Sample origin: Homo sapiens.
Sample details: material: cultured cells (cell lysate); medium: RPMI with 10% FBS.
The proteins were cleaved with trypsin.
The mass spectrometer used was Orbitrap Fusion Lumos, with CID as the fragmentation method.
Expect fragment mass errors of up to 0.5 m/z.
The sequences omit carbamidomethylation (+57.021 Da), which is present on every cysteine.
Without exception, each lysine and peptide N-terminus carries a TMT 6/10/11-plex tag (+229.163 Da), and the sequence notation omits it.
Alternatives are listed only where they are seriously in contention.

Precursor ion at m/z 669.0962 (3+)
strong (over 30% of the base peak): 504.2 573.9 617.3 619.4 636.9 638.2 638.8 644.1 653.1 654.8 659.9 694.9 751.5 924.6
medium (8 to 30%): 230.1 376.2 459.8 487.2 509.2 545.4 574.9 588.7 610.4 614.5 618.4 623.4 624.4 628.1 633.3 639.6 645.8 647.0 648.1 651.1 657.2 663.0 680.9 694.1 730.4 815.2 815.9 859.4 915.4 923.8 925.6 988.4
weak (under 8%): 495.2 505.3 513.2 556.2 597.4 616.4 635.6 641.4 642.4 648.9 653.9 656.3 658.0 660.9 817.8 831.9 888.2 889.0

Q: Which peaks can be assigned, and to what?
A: 376.2 = y1, 504.2 = y2, 617.3 = y3, 730.4 = y4, 859.4 = y5, 988.4 = y6, 653.1 = y9++, 831.9 = y10++, 459.8 = b4++, 509.2 = b5++, 573.9 = b6++, 638.2 = b7++, 694.9 = b8++, 751.5 = b9++, 815.9 = b10++, 487.2 = y2-NH3, 663.0 = p-H2O+++, 505.3 = y2 M+1, 618.4 = y3 M+1

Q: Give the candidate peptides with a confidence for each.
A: LKFAVEEIIQK - confident, 99%

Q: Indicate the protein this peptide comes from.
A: Latexin (LXN, Q9BS40), residues 54 to 64.

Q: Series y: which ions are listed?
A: y1, y2, y3, y4, y5, y6, y9 and y10.

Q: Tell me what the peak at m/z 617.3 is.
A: m/z 617.3 is assigned as y3, that is, the last 3 residues (IQK), charge 1+.